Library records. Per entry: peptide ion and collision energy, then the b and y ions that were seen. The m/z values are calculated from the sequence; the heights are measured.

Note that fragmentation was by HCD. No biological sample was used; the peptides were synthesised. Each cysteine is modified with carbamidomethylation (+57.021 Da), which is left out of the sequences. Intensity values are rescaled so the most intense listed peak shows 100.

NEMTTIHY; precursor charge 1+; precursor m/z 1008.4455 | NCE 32
244.09 = 30 = b2
319.14 = 100 = y2
375.13 = 26 = b3
432.22 = 15 = y3
476.18 = 6 = b4
533.27 = 8 = y4
577.23 = 6 = b5
634.32 = 8 = y5
765.36 = 7 = y6
827.37 = 11 = b7

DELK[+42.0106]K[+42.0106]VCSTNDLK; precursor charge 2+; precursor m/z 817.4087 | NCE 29
147.11 = 8 = y1
245.08 = 35 = b2
260.20 = 13 = y2
358.16 = 15 = b3
489.27 = 8 = y4
528.27 = 32 = b4
590.31 = 10 = y5
638.83 = 31 = y10^2
677.35 = 28 = y6
695.37 = 17 = y11^2
698.37 = 23 = b5
797.44 = 10 = b6
837.38 = 83 = y7
936.45 = 94 = y8
957.47 = 2 = b7
1106.55 = 100 = y9
1276.66 = 27 = y10
1389.74 = 2 = y11

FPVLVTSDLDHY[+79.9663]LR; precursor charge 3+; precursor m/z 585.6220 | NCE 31
175.12 = 12 = y1
245.13 = 15 = b2
334.65 = 7 = y4^2
344.20 = 6 = b3
448.70 = 9 = y6^2
549.73 = 12 = y8^2
600.26 = 47 = y9^2
649.79 = 44 = y10^2
706.33 = 100 = y11^2
755.87 = 41 = y12^2
783.32 = 8 = y5
804.40 = 11 = y13^2
1098.46 = 8 = y8
1199.51 = 13 = y9

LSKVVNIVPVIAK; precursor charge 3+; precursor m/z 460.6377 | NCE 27
147.11 = 2 = y1
201.12 = 1 = b2
218.15 = 5 = y2
264.18 = 12 = y5^2
313.72 = 2 = y6^2
321.20 = 4 = b6^2
331.23 = 11 = y3
377.74 = 6 = b7^2
428.29 = 2 = b4
430.30 = 3 = y4
527.36 = 100 = y5
590.39 = 2 = y11^2
626.42 = 10 = y6
633.91 = 9 = y12^2
641.40 = 24 = b6
739.51 = 2 = y7
754.48 = 42 = b7
853.55 = 3 = y8
952.62 = 1 = y9

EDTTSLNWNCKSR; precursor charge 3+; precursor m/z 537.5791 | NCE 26
245.08 = 8 = b2
262.15 = 2 = y2
332.66 = 4 = y5^2
346.12 = 2 = b3
390.25 = 1 = y3
425.70 = 12 = y6^2
482.72 = 43 = y7^2
539.27 = 43 = y8^2
550.28 = 3 = y4
582.78 = 100 = y9^2
633.31 = 42 = y10^2
664.32 = 6 = y5
683.83 = 35 = y11^2
741.34 = 8 = y12^2
850.40 = 6 = y6
947.41 = 2 = b8
964.44 = 6 = y7

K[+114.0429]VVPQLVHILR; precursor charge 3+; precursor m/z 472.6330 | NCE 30
175.12 = 7 = y1
269.68 = 19 = y4^2
288.20 = 6 = y2
319.21 = 6 = y5^2
333.70 = 3 = b5^2
342.21 = 6 = b2
375.75 = 2 = y6^2
390.24 = 2 = b6^2
401.29 = 13 = y3
439.78 = 5 = y7^2
441.28 = 17 = b3
488.31 = 100 = y8^2
508.31 = 2 = b8^2
537.84 = 42 = y9^2
538.35 = 74 = y4
587.38 = 3 = y10^2
637.41 = 21 = y5
666.39 = 14 = b5
750.50 = 14 = y6
779.48 = 8 = b6
878.55 = 9 = b7
975.61 = 10 = y8

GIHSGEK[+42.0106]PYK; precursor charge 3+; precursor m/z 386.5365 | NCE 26
147.11 = 37 = y1
171.11 = 4 = b2
204.12 = 33 = y3^2
289.17 = 6 = y4^2
291.14 = 2 = b6^2
308.17 = 20 = b3
310.18 = 36 = y2
376.19 = 10 = b7^2
395.20 = 13 = b4
407.23 = 100 = y3
452.23 = 6 = b5
494.25 = 6 = y8^2
577.33 = 11 = y4
581.27 = 35 = b6
751.37 = 9 = b7

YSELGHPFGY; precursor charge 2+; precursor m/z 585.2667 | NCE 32
182.08 = 26 = y1
239.10 = 17 = y2
251.10 = 36 = b2
380.15 = 14 = b3
386.17 = 11 = y3
483.22 = 100 = y4
493.23 = 2 = b4
620.28 = 11 = y5
677.30 = 33 = y6
687.31 = 11 = b6
784.36 = 2 = b7
790.39 = 37 = y7
919.43 = 33 = y8
931.43 = 3 = b8
988.45 = 10 = b9
1006.46 = 62 = y9

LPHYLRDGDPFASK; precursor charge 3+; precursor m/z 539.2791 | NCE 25
147.11 = 9 = y1
211.14 = 22 = b2
234.14 = 13 = y2
348.20 = 9 = b3
534.27 = 43 = b9^2
549.30 = 65 = y5
553.29 = 13 = y10^2
634.82 = 48 = y11^2
656.33 = 4 = b11^2
691.85 = 9 = b12^2
703.35 = 100 = y12^2
735.36 = 4 = b13^2
751.87 = 43 = y13^2

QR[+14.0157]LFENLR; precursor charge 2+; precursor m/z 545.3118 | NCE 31
175.12 = 88 = y1
288.20 = 74 = y2
299.18 = 12 = b2
396.22 = 3 = y6^2
401.71 = 14 = b6^2
402.25 = 52 = y3
412.27 = 5 = b3
481.28 = 9 = y7^2
531.29 = 25 = y4
559.34 = 15 = b4
678.36 = 49 = y5
688.38 = 48 = b5
791.44 = 100 = y6
802.42 = 58 = b6
915.50 = 39 = b7

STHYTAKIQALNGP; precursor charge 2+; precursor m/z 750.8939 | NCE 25
116.07 = 19 = y1
173.09 = 30 = y2
287.14 = 47 = y3
326.15 = 64 = b3
400.22 = 10 = y4
471.26 = 11 = y5
489.21 = 51 = b4
551.29 = 22 = b10^2
590.26 = 21 = b5
599.31 = 38 = y6
607.83 = 44 = b11^2
656.85 = 100 = y12^2
661.29 = 16 = b6
664.85 = 86 = b12^2
693.36 = 83 = b13^2
707.38 = 9 = y13^2
789.39 = 9 = b7
840.49 = 28 = y8
902.47 = 17 = b8
911.53 = 28 = y9
1012.58 = 43 = y10
1030.53 = 30 = b9
1101.57 = 23 = b10
1175.64 = 38 = y11
1214.65 = 49 = b11

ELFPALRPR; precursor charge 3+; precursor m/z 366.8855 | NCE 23
243.13 = 1 = b2
306.70 = 8 = y5^2
355.23 = 100 = y6^2
428.76 = 52 = y7^2
485.30 = 3 = y8^2

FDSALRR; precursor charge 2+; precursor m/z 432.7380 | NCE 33
175.12 = 67 = y1
258.17 = 2 = y4^2
263.10 = 14 = b2
301.69 = 100 = y5^2
331.22 = 2 = y2
350.13 = 4 = b3
359.20 = 8 = y6^2
515.34 = 4 = y4
602.37 = 8 = y5
690.36 = 8 = b6
717.40 = 8 = y6